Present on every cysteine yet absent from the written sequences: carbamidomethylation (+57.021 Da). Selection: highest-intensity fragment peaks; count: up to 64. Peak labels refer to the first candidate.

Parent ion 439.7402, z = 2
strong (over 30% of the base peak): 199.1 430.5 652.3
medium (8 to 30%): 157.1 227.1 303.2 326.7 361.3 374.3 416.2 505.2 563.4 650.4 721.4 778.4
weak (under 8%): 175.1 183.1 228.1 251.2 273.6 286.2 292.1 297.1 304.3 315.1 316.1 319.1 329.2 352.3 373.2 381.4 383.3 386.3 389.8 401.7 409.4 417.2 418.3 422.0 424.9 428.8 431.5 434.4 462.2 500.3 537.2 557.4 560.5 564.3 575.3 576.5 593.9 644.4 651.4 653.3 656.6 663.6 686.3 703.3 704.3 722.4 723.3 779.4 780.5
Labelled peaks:
* 157.1 = b2
* 175.1 = y1
* 228.1 = b3
* 297.1 = b4-H2O
* 315.1 = b4
* 417.2 = y3
* 430.5 = precursor-H2O^2
* 462.2 = b5
* 575.3 = b6
* 576.5 = b6 M+1
Assignment: VGASFLQ[Deamidated]R (0.75) or VGASFLQR with an M+1 precursor (0.20)
Deamidation and a 13C precursor both add about 1 Da.
Source protein: Aspartate aminotransferase, mitochondrial (Got2, P05202) | Position in protein: 140-147 | Protein's organism: Mus musculus | Precursor neutral mass: 877.466 Da

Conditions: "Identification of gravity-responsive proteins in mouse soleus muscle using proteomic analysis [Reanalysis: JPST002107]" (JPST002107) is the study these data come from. The origin of the sample is Mus musculus. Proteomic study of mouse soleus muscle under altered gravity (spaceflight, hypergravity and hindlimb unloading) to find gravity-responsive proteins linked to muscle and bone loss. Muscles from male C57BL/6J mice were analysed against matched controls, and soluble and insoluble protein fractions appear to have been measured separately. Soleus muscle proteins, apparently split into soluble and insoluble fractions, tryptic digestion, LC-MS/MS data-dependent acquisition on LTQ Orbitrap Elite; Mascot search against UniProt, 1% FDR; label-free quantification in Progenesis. Protein cleavage by trypsin. MS/MS acquired on LTQ Orbitrap Elite. The fragment scans are low resolution (about ±0.5 m/z).